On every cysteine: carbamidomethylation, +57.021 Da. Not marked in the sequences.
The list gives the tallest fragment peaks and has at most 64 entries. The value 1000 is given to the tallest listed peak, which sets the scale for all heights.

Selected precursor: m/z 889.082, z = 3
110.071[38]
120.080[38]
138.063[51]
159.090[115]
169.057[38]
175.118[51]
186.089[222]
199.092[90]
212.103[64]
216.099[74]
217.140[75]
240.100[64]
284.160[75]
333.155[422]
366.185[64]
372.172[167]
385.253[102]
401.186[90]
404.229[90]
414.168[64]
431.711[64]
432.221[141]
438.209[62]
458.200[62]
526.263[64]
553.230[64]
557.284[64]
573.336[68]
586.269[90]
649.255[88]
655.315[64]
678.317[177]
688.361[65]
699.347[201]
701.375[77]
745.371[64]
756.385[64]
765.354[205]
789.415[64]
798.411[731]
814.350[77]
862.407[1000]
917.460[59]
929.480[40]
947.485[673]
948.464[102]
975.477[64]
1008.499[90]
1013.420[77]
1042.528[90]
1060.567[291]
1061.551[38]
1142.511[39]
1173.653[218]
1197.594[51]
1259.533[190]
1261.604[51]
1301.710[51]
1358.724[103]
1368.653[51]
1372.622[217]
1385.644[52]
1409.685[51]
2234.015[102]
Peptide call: GQFVPVGGTWVEM[Oxidation]DGNLPSGEAM[Oxidation]VR
P(correct): 0.90
Other contenders: none in contention
Modified residues: oxidation on M13 and oxidation on M23
Chemical formula: C115H177N31O38S2
Calculated monoisotopic mass: 2664.2312 Da
Intensity explained: 43%
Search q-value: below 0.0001
Measured neutral mass: 2664.224 Da
Stretches of unproven order: G1-Q2, P5-M13, D14-N16, G20-V24
Annotation:
110.071[38] "unassigned"
120.080[38] "Imm-F"
138.063[51] "unassigned"
159.090[115] "Imm-W"
169.057[38] "unassigned"
175.118[51] "y1"
186.089[222] "b2"
199.092[90] "unassigned"
212.103[64] "unassigned"
216.099[74] "int(GGT)"
217.140[75] "unassigned"
240.100[64] "unassigned"
284.160[75] "unassigned"
333.155[422] "b3"
366.185[64] "unassigned"
372.172[167] "unassigned"
385.253[102] "unassigned"
401.186[90] "unassigned"
404.229[90] "a4"
414.168[64] "unassigned"
431.711[64] "y8(2+)"
432.221[141] "b4"
438.209[62] "unassigned"
458.200[62] "unassigned"
526.263[64] "unassigned"
553.230[64] "unassigned"
557.284[64] "unassigned"
573.336[68] "unassigned"
586.269[90] "unassigned"
649.255[88] "unassigned"
655.315[64] "unassigned"
678.317[177] "y6"
688.361[65] "unassigned"
699.347[201] "unassigned"
701.375[77] "unassigned"
745.371[64] "unassigned"
756.385[64] "unassigned"
765.354[205] "y7"
789.415[64] "unassigned"
798.411[731] "y8-CH4SO"
814.350[77] "unassigned"
862.407[1000] "y8"
917.460[59] "unassigned"
929.480[40] "unassigned"
947.485[673] "unassigned"
948.464[102] "unassigned"
975.477[64] "y9"
1008.499[90] "unassigned"
1013.420[77] "unassigned"
1042.528[90] "unassigned"
1060.567[291] "unassigned"
1061.551[38] "unassigned"
1142.511[39] "unassigned"
1173.653[218] "unassigned"
1197.594[51] "unassigned"
1259.533[190] "unassigned"
1261.604[51] "y12"
1301.710[51] "unassigned"
1358.724[103] "unassigned"
1368.653[51] "unassigned"
1372.622[217] "unassigned"
1385.644[52] "unassigned"
1409.685[51] "unassigned"
2234.015[102] "y21"

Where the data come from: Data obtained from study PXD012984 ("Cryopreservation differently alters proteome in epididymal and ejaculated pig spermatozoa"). Species sampled: Sus scrofa domesticus. Recorded for this sample: material: spermatozoa. Proteolysis: trypsin. Acquisition instrument: TripleTOF 5600.